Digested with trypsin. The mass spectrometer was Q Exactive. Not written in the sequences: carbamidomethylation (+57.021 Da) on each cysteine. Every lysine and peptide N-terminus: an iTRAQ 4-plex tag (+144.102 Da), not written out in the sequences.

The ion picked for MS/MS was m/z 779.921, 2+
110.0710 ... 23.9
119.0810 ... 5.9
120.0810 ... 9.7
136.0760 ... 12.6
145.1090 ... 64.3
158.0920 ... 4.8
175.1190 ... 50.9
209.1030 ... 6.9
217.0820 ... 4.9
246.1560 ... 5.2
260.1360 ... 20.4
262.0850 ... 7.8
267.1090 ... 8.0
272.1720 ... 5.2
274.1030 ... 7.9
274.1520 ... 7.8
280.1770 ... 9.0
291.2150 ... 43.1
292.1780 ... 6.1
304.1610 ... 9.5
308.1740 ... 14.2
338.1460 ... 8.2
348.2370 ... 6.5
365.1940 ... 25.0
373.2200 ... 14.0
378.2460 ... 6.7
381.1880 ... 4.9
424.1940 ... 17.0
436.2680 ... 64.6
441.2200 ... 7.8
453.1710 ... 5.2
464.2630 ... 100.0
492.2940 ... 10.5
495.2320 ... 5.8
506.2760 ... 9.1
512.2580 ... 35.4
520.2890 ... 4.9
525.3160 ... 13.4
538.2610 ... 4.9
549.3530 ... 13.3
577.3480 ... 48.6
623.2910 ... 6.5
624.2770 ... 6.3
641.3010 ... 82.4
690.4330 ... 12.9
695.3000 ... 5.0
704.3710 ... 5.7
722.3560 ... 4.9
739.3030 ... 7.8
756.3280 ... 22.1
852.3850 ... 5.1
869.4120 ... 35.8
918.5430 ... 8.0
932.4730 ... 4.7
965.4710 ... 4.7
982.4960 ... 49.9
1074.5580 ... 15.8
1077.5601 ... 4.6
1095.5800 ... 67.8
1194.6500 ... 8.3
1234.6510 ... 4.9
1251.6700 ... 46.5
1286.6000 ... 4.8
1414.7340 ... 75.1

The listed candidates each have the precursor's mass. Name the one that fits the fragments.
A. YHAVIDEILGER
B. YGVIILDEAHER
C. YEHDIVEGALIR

B, YGVIILDEAHER.

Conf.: secure, 99%
Assignments:
m/z 110.0710: immonium H
m/z 136.0760: immonium Y
m/z 145.1090: cleaved tag
m/z 158.0920: y1-NH3
m/z 175.1190: y1
m/z 209.1030: internal AH
m/z 267.1090: internal HE
m/z 280.1770: a1
m/z 304.1610: y2
m/z 308.1740: b1
m/z 338.1460: internal EAH
m/z 365.1940: b2
m/z 424.1940: y3-NH3
m/z 436.2680: a3
m/z 441.2200: y3
m/z 453.1710: internal DEAH
m/z 464.2630: b3
m/z 495.2320: y4-NH3
m/z 512.2580: y4
m/z 549.3530: a4
m/z 577.3480: b4
m/z 623.2910: y5-H2O
m/z 624.2770: y5-NH3
m/z 641.3010: y5
m/z 690.4330: b5
m/z 739.3030: y6-NH3
m/z 756.3280: y6
m/z 852.3850: y7-NH3
m/z 869.4120: y7
m/z 918.5430: b7
m/z 965.4710: y8-NH3
m/z 982.4960: y8
m/z 1077.5601: y9-H2O
m/z 1095.5800: y9
m/z 1194.6500: y10
m/z 1234.6510: y11-NH3
m/z 1251.6700: y11